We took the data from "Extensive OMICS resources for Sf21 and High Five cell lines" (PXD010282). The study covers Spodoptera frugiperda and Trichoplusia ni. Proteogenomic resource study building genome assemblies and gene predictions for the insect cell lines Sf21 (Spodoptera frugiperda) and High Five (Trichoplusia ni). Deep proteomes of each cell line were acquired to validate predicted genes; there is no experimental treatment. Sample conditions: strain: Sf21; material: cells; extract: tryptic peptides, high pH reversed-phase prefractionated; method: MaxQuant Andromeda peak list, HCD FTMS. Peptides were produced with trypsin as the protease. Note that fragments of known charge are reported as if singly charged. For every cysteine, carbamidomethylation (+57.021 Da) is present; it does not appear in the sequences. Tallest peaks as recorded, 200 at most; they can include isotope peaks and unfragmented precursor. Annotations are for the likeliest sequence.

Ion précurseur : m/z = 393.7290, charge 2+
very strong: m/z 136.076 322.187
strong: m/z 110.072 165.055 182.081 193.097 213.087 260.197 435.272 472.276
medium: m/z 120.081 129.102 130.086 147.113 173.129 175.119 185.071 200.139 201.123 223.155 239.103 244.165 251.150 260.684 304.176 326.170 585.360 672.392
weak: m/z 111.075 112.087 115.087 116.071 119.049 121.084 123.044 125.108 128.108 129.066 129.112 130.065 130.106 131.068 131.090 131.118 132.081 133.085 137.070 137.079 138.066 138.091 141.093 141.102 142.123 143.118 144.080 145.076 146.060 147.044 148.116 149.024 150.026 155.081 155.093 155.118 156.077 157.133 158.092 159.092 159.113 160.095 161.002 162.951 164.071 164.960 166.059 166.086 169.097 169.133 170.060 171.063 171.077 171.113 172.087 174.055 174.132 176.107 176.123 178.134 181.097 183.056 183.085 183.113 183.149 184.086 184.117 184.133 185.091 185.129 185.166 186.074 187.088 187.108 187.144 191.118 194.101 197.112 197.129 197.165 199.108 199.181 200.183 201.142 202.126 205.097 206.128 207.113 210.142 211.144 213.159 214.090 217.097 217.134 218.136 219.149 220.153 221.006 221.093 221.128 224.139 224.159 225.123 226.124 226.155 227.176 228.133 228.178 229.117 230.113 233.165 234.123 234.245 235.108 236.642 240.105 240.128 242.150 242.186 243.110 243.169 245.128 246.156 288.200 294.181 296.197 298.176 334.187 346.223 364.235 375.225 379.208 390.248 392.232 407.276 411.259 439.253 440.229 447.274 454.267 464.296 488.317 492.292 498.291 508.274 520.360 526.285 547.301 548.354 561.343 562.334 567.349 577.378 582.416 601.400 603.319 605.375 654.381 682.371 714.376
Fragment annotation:
182.081  y1 +Y
239.103  y2 +G
185.129  b2 +AL
322.187  b3 +H
435.272  b4 +L
548.354  b5 +I
605.375  b6 +G
164.071  y1-H2O
221.093  y2-H2O
304.176  b3-H2O
157.133  a2
407.276  a4
520.360  a5
577.378  a6
364.235  LHL internal
110.072  immonium H
136.076  immonium Y
111.075  immonium H isotope
137.079  immonium Y isotope
183.085  y1 isotope
184.086  y1 2nd isotope
240.105  y2 isotope
Proposed peptide: ALHLIGY
Estimated confidence: 85%
Lower-ranked matches: anything else - 15%
Elemental formula: C38H59N9O9
Calculated mass: 785.4436 Da
Precursor mass error: -0.2 ppm
Order not shown by the fragments: A1-L2